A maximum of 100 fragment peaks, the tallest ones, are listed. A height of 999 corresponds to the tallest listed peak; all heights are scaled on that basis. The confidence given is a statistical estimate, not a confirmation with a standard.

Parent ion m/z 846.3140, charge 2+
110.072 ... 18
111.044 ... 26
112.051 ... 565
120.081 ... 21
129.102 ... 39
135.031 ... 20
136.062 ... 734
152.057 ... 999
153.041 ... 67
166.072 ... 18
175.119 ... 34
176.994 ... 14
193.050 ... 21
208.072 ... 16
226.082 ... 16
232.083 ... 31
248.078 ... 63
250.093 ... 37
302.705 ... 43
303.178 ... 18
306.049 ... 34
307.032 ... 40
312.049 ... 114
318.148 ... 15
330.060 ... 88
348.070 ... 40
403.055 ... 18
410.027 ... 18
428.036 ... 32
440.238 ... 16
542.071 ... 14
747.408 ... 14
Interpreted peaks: 175.119 -> y1; 303.178 -> y2; 440.238 -> y3; 110.072 -> immonium H
Shortlist:
#1 [-17.0265]-QAAES[+79.9663]DEDEDVHQR: 60%
#2 something else: 40%
Neutral mass: 1690.613 Da

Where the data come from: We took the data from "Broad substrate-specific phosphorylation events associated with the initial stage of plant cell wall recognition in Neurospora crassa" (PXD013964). This sample is of Neurospora crassa origin. Recorded for this sample: strain: FGSC 2489; genotype: wild type; medium: Vogel's salts, pre-grown on 2% sucrose; treatment: D-glucose; dose: 2 mM; time: 2 minute; extract: IMAC phosphopeptide enrichment. Peptides were produced with trypsin as the protease. Source instrument: Q Exactive.